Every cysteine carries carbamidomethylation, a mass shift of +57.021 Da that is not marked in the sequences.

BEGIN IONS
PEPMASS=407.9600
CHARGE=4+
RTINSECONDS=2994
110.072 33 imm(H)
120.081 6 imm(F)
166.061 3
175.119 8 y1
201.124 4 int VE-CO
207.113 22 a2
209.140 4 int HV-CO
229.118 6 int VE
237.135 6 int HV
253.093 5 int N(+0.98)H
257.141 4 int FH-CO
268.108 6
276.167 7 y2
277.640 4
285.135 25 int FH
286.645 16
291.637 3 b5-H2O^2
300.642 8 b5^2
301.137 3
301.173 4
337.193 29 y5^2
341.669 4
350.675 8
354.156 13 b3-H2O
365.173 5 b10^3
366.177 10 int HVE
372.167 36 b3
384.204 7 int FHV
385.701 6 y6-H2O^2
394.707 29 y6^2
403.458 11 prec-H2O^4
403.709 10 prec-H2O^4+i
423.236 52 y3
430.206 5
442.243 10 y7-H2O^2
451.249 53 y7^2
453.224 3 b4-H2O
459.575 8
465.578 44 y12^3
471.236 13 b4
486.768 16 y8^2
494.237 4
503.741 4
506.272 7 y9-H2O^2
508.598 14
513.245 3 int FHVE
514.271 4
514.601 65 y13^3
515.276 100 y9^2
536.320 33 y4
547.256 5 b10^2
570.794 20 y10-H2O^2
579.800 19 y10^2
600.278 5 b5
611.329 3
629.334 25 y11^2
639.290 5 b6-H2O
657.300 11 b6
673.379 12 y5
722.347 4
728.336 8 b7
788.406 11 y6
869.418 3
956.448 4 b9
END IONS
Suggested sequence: SFHVEGALN(+0.98)HIFTR - almost certain
Modified residues: deamidation on N9
Share of listed intensity explained: 89%
Protein's organism: Homo sapiens
Order not shown by the fragments: none

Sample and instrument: Sample from Homo sapiens. Digestion of the proteins employed trypsin. Fragmentation by HCD.